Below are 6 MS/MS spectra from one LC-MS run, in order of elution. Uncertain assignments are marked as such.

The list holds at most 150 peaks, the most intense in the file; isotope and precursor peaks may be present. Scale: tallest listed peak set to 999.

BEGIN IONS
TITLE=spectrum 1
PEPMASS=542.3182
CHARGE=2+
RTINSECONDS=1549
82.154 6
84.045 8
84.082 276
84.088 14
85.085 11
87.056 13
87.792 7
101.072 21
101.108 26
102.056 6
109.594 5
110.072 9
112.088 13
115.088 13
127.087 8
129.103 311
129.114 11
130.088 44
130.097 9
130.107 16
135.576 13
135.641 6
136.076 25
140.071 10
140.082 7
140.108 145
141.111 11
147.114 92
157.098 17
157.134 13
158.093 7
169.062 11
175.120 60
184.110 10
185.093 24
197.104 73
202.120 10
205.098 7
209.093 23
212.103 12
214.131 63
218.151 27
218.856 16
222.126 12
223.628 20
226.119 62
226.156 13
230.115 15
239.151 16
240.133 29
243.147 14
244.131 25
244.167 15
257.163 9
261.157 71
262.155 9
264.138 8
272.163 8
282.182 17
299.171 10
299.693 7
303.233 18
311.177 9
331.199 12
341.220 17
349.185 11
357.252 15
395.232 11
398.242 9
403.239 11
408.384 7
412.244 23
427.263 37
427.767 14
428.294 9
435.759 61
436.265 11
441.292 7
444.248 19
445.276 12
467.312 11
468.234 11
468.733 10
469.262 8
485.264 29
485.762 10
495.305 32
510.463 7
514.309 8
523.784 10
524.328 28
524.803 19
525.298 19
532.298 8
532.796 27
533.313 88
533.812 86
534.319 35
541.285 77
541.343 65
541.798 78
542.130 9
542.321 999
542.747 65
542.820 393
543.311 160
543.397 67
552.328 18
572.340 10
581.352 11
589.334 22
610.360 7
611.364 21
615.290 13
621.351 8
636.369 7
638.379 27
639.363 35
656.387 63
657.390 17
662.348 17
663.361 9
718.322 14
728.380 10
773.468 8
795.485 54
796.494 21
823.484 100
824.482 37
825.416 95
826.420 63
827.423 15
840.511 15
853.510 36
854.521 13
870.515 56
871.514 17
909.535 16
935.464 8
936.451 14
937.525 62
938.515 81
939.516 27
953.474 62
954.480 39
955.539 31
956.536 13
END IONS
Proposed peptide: GRPK(prop)GSK(prop)NK (confidence 0.90)
Elemental formula: C46H82N16O14 | Bond coverage: 6 of 8 | Order not fixed by the main ion series: G1-R2, P3-K4
Marked peaks:
542.321  precursor++
542.820  precursor++ iso1
129.103  y1-H2O+
84.082  imm. K-NH3
823.484  b7+
147.114  y1+
533.313  precursor-H2O++
533.812  precursor-H2O++ iso1
197.104  b2-NH3+
261.157  y2+
214.131  b2+
937.525  b8+
435.759  y7++
870.515  y7+
795.485  a7+
130.088  y1-NH3+
824.482  b7+ iso1
639.363  b6+
495.305  b4+
101.108  imm. K
244.131  y2-NH3+
412.244  b7++
589.334  y5+
796.494  a7+ iso1
611.364  a6+
552.328  b5+
871.514  y7+ iso1
239.151  b4-H2O++
909.535  a8+
243.147  y2-H2O+
87.056  imm. N
112.088  imm. R-NH3
445.276  y3+
85.085  imm. K-NH3 iso1
129.114  imm. R
403.239  b7-H2O++
436.265  y7++ iso1
467.312  a4+
311.177  b6-H2O++
621.351  b6-H2O+
469.262  b8++
610.360  PK(prop)GSK(prop) internal

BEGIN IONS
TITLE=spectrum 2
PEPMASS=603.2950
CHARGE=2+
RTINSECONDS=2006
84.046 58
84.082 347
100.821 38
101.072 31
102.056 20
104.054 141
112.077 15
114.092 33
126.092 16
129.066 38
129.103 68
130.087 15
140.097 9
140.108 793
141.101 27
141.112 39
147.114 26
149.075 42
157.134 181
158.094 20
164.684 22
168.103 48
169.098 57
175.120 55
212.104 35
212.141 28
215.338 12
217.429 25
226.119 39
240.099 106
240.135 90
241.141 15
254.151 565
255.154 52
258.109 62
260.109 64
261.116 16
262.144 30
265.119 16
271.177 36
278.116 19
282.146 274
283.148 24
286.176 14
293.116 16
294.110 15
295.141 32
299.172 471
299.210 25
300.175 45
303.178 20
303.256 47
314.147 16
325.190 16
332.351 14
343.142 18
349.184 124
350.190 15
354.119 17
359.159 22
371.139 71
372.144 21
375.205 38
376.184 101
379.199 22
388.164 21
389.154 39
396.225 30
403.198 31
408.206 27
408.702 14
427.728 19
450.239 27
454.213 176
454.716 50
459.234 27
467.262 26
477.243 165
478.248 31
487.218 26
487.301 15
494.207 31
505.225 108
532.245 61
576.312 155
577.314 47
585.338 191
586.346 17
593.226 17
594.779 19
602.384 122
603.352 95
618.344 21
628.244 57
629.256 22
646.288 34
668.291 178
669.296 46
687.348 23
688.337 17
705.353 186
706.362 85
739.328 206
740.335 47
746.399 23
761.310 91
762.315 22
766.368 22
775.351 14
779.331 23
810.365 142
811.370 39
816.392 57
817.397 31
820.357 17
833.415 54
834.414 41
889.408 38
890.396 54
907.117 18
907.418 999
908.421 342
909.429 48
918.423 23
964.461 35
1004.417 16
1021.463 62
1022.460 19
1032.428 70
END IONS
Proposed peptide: K(prop)NPAAYENDK (confidence 0.90)
Elemental formula: C52H80N14O19 | Bond coverage: 8 of 9 | Order not fixed by the main ion series: N8-D9
Marked peaks:
907.418  y8+
299.172  b2+
84.082  imm. K-NH3
908.421  y8+ iso1
282.146  b2-NH3+
739.328  y6+
157.134  a1+
668.291  y5+
454.213  y8++
810.365  y7+
505.225  y4+
376.184  y3+
240.135  PAA internal
129.103  y1-H2O+
1021.463  y9+
532.245  PAAYE internal
84.046  imm. E-H2O
890.396  y8-NH3+
454.716  y8++ iso1
909.429  y8+ iso2
740.335  y6+ iso1
669.296  y5+ iso1
300.175  b2+ iso1
811.370  y7+ iso1
889.408  y8-H2O+
271.177  a2+
646.288  PAAYEN internal
403.198  PAAY internal
396.225  b3+
450.239  b4-NH3+
467.262  b4+
147.114  y1+
487.218  y4-H2O+
283.148  b2-NH3+ iso1
359.159  y3-NH3+
379.199  b3-NH3+
102.056  imm. E
1022.460  y9+ iso1
594.779  precursor-NH3++
241.141  PAA internal iso1
130.087  y1-NH3+

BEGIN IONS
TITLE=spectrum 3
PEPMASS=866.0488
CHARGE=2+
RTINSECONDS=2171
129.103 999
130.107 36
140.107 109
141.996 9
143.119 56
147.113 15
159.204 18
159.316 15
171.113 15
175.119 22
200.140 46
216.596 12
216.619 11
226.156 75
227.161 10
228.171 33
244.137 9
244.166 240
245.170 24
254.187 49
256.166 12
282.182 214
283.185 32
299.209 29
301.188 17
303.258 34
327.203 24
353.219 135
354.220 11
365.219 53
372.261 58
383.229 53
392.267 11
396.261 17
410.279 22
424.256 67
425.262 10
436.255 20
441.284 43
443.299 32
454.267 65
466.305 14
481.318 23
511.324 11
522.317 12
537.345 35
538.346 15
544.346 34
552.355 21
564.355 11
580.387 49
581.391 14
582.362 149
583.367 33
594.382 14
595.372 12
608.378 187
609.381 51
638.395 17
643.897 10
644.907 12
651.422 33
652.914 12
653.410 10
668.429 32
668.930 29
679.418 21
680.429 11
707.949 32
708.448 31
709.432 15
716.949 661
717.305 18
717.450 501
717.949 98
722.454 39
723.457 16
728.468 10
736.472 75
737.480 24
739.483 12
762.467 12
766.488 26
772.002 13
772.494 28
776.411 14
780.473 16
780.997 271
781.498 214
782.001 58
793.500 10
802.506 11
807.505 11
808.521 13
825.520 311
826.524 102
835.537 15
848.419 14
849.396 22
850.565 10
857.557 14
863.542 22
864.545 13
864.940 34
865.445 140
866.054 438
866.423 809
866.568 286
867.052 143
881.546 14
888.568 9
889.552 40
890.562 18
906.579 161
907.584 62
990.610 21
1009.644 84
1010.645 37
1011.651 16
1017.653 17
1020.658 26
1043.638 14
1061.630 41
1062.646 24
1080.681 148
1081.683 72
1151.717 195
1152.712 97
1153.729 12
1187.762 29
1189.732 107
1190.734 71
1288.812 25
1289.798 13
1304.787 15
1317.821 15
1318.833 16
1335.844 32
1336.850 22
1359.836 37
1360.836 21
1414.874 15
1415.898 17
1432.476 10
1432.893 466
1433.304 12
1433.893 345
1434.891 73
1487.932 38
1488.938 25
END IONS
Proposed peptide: KVAPRPSIPVK(prop)QKPK at M+2 (confidence 0.40)
Marked peaks:
129.103  y1-H2O+
244.166  y2+
282.182  b3-NH3+
1080.681  y9+
226.156  y2-H2O+
1081.683  y9+ iso1
372.261  y3+
130.107  y1-H2O+ iso1
228.171  b2+
283.185  b3-NH3+ iso1
299.209  b3+
766.488  y6-NH3+
245.170  y2+ iso1
863.542  y7-NH3+
679.418  b12++
396.261  b4+
147.113  y1+
864.545  y7-NH3+ iso1
227.161  y2-H2O+ iso1

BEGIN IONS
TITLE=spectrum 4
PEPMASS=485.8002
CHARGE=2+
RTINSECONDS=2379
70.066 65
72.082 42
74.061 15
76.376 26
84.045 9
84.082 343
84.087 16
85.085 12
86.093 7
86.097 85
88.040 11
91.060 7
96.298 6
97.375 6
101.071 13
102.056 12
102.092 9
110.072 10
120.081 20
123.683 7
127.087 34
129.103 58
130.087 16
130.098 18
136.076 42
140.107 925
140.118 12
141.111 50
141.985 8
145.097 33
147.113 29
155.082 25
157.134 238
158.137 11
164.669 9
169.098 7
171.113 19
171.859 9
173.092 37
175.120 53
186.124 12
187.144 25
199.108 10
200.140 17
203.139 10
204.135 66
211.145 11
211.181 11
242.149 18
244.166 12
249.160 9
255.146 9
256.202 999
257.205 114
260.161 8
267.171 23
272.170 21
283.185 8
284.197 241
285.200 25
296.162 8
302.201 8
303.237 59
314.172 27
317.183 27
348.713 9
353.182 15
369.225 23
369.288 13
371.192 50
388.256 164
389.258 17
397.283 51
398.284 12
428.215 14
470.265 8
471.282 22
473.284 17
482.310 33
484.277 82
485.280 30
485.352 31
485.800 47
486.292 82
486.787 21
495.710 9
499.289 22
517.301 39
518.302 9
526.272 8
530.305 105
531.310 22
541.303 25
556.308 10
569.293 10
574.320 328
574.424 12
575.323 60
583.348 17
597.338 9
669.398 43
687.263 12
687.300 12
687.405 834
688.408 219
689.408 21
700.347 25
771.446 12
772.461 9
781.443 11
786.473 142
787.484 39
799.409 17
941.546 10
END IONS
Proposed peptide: K(prop)VLGEK(prop)GK (confidence 0.90)
Elemental formula: C44H79N11O13 | Bond coverage: 7 of 7 | Order not fixed by the main ion series: none
Marked peaks:
256.202  a2+
687.405  y6+
84.082  imm. K-NH3
574.320  y5+
284.197  b2+
157.134  a1+
688.408  y6+ iso1
388.256  y3+
786.473  y7+
257.205  a2+ iso1
86.097  imm. L/I
484.277  LGEK(prop) internal
204.135  y2+
575.323  y5+ iso1
129.103  y1-H2O+
397.283  b3+
371.192  GEK(prop) internal
485.800  precursor++
669.398  y6-H2O+
72.082  imm. V
517.301  y4+
787.484  y7+ iso1
485.280  LGEK(prop) internal iso1
147.113  y1+
314.172  EK(prop) internal
285.200  b2+ iso1
267.171  b2-NH3+
499.289  y4-H2O+
689.408  y6+ iso2
171.113  LG internal
242.149  K(prop)G internal
583.348  b5+
389.258  y3+ iso1
130.087  y1-NH3+
353.182  GEK(prop)-H2O internal
428.215  GEK(prop)G internal
369.288  a3+
186.124  y2-H2O+
398.284  b3+ iso1
85.085  imm. K-NH3 iso1
102.056  imm. E
158.137  a1+ iso1
556.308  y5-H2O+
84.045  imm. E-H2O
518.302  y4+ iso1
296.162  EK(prop)-H2O internal

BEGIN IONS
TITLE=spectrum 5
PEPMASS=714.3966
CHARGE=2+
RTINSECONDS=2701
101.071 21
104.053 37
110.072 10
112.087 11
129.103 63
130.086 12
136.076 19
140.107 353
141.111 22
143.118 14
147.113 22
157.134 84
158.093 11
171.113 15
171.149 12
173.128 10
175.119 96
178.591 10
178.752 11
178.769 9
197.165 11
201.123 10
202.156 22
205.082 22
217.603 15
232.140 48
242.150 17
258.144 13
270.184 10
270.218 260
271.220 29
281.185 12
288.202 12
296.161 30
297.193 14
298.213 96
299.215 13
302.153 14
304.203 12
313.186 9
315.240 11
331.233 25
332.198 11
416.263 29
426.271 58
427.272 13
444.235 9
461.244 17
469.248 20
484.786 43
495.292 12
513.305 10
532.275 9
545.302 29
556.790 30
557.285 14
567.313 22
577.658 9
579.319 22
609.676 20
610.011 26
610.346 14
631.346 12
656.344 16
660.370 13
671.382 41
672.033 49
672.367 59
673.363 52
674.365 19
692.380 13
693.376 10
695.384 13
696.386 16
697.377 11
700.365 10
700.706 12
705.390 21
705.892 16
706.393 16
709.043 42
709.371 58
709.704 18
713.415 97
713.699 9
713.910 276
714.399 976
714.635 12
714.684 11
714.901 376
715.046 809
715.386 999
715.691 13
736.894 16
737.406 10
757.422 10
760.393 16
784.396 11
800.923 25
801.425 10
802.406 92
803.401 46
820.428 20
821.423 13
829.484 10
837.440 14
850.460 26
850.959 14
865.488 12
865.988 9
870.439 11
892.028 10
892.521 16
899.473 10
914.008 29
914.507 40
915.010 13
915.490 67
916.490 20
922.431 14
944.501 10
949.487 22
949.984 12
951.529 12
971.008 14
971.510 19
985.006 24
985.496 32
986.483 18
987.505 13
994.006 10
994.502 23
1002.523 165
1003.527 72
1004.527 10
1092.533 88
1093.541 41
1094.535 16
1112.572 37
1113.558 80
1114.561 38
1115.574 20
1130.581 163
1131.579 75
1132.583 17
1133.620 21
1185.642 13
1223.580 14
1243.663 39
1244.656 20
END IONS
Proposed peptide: K(prop)LQSLEQEK(prop)GR (confidence 0.90)
Elemental formula: C61H106N18O21 | Bond coverage: 9 of 10 | Order not fixed by the main ion series: E6-Q7
Marked peaks:
714.399  precursor++
714.901  precursor++ iso1
270.218  a2+
1002.523  y8+
1130.581  y9+
175.119  y1+
298.213  b2+
802.406  y6+
157.134  a1+
1113.558  y9-NH3+
1131.579  y9+ iso1
1003.527  y8+ iso1
915.490  y7+
426.271  b3+
232.140  y2+
1243.663  y10+
1114.561  y9-NH3+ iso1
1112.572  y9-H2O+
985.496  y8-NH3+
556.790  y9-H2O++
416.263  y3+
271.220  a2+ iso1
545.302  y4+
705.390  precursor-H2O++
101.071  imm. Q
1115.574  y9-NH3+ iso2
916.490  y7+ iso1
1244.656  y10+ iso1
1132.583  y9+ iso2
242.150  LQ internal
705.892  precursor-H2O++ iso1
706.393  precursor-H2O++ iso2
299.215  b2+ iso1
427.272  b3+ iso1
495.292  b4-H2O+
281.185  b2-NH3+
784.396  y6-H2O+
158.093  y1-NH3+
112.087  imm. R-NH3
201.123  SL internal
513.305  b4+
173.128  SL-CO internal
1004.527  y8+ iso2

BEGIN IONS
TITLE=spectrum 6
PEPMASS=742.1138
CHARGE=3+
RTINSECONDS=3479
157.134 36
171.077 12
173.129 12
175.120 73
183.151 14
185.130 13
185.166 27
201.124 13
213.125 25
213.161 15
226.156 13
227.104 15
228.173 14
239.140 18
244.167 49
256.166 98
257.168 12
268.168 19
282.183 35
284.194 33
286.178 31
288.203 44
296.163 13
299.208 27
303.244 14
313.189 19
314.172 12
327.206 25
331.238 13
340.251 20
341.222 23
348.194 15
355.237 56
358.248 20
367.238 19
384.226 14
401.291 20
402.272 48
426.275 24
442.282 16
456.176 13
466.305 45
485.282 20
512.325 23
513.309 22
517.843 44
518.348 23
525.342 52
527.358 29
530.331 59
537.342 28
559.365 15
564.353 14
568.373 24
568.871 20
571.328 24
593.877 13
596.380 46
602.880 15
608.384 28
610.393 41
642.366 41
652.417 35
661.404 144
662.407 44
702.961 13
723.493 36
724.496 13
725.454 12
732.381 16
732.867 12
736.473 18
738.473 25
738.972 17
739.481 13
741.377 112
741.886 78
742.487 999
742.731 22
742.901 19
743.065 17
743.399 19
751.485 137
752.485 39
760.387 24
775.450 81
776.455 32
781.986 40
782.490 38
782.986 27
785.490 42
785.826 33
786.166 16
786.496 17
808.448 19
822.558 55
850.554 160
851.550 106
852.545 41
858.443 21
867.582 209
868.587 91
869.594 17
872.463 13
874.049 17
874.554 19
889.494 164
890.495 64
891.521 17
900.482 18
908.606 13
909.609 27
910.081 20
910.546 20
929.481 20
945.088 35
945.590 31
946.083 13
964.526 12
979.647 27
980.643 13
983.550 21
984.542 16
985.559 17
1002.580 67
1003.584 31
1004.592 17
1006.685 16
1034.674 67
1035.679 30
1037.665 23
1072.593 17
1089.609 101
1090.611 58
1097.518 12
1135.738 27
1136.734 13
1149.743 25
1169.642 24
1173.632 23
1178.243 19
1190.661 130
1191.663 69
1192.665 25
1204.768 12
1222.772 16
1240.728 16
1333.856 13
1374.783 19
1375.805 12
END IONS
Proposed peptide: K(prop)TRPLVVK(prop)TSLNNPYIIR (confidence 0.85)
Elemental formula: C102H174N28O27 | Bond coverage: 15 of 17 | Order not fixed by the main ion series: K1-T2, P4-L5
Marked peaks:
889.494  y7+
850.554  b7+
661.404  y5+
751.485  b6+
1190.661  y10+
851.550  b7+ iso1
1089.609  y9+
775.450  y6+
175.120  y1+
1191.663  y10+ iso1
1034.674  b8+
1002.580  y8+
890.495  y7+ iso1
1090.611  y9+ iso1
822.558  a7+
662.407  y5+ iso1
517.843  b8++
288.203  y2+
852.545  b7+ iso2
752.485  b6+ iso1
157.134  a1+
723.493  a6+
652.417  b5+
776.455  y6+ iso1
286.178  b2+
1003.584  y8+ iso1
1035.679  b8+ iso1
1135.738  b9+
185.166  LV-CO internal
1192.665  y10+ iso2
568.373  b9++
1173.632  y10-NH3+
518.348  b8++ iso1
568.871  b9++ iso1
401.291  y3+
268.168  b2-H2O+
1374.783  y11+
367.238  b6-H2O++
1072.593  y9-NH3+
985.559  y8-NH3+
1004.592  y8+ iso2
442.282  b3+
1006.685  a8+
213.161  LV internal
559.365  b9-H2O++
602.880  b10-H2O++
564.353  y4+
1136.734  b9+ iso1
201.124  SL internal
872.463  y7-NH3+
724.496  a6+ iso1
173.129  SL-CO internal
725.454  b12++

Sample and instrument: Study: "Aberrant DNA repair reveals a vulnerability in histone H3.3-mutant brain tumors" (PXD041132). Derived from Homo sapiens. Sample conditions: strain: U2OS; material: cells (histone gel bands from total extract). The proteins were cleaved with trypsin. The instrument was Q Exactive HF, and the fragmentation method was HCD.